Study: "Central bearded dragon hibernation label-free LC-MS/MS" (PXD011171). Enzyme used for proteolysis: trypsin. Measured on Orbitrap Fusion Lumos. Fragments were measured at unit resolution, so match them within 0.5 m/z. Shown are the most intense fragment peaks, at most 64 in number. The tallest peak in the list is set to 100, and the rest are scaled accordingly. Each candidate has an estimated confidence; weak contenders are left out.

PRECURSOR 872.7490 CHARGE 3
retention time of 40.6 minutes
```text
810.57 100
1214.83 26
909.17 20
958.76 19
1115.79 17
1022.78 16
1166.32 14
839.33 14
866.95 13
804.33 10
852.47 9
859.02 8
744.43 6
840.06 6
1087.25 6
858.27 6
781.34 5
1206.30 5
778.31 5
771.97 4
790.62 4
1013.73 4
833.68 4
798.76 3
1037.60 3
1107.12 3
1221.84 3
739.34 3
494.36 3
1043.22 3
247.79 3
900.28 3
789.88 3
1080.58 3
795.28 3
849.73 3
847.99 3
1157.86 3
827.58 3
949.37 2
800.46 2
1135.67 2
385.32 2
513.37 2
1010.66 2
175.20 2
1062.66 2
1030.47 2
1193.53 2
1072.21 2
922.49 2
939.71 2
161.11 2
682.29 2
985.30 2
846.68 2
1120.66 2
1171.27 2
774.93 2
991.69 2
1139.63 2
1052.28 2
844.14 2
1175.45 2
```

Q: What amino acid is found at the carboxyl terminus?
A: R, that is, arginine.

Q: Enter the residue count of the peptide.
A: Its length is 22 residues.

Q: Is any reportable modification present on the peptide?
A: None to report.

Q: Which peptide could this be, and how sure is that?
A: TSPTGEKVTHTGQVYEEYDYRR
Reliability: very strong, 99%

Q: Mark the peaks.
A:
247.79: y3^2
494.36: y3
739.34: y11^2
789.88: y12^2
800.46: b8
804.33: y20-H2O^3
839.33: y21^3
866.95: parent-H2O^3
909.17: y14^2
958.76: y15^2
1022.78: y16^2
1087.25: y17^2
1115.79: y18^2
1139.63: b11
1166.32: y19^2
1214.83: y20^2
1221.84: b21^2

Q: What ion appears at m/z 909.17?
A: The signal at m/z 909.17 corresponds to y14^2, namely the last 14 residues (THTGQVYEEYDYRR), charge 2+.

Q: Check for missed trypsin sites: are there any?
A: Cleavage was missed after K7 and R21, for a total of 2.

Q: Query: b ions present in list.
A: b8, b11 and b21.